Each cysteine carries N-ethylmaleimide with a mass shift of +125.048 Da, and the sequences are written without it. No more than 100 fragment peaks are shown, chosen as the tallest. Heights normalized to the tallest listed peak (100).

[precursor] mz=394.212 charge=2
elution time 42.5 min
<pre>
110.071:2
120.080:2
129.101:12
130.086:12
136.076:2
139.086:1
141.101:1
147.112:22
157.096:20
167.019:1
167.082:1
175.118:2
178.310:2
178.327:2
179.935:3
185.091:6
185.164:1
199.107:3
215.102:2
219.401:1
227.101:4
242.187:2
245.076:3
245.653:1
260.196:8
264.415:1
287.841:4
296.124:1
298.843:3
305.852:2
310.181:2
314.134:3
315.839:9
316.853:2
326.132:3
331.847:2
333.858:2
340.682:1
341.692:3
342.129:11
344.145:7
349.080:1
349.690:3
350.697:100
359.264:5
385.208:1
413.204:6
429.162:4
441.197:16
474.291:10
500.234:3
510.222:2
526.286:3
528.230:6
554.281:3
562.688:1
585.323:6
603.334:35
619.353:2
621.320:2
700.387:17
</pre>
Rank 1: SPEDVIK, almost certain
Formula: C34H58N8O13
Calculated monoisotopic mass: 786.4123 Da
Matched intensity: 83%
Bond coverage: 6 of 6
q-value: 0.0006
Precursor neutral mass: 786.409 Da
Fragment assignments: 129.101 [y1-18], 130.086 [y1-17], 147.112 [y1], 157.096 [a2], 167.082 [b2-18], 185.091 [b2], 199.107 [internal-PE-28], 215.102 [internal-DV], 227.101 [internal-PE], 242.187 [y2-18], 245.076 [internal-ED], 260.196 [y2], 296.124 [b3-18], 314.134 [b3], 326.132 [internal-EDV-18], 341.692 [y6-18^2], 342.129 [internal-PED], 344.145 [internal-EDV], 350.697 [y6^2], 359.264 [y3], 385.208 [parent-18^2], 429.162 [b4], 441.197 [internal-PEDV], 474.291 [y4], 500.234 [a5], 510.222 [b5-18], 528.230 [b5], 554.281 [internal-PEDVI], 585.323 [y5-18], 603.334 [y5], 700.387 [y6]

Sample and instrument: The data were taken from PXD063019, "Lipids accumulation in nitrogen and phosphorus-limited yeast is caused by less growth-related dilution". The study covers Yarrowia lipolytica and Rhodotorula toruloides. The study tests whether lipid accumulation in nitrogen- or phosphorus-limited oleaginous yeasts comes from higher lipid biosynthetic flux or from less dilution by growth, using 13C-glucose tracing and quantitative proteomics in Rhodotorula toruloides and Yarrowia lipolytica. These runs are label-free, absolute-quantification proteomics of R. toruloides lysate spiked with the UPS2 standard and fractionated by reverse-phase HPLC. Conditions of this sample: strain: IFO0880; material: cells; method: label-free data-dependent acquisition, Orbitrap Fusion Lumos. The proteins underwent trypsin digestion. Fragmentation was done with HCD.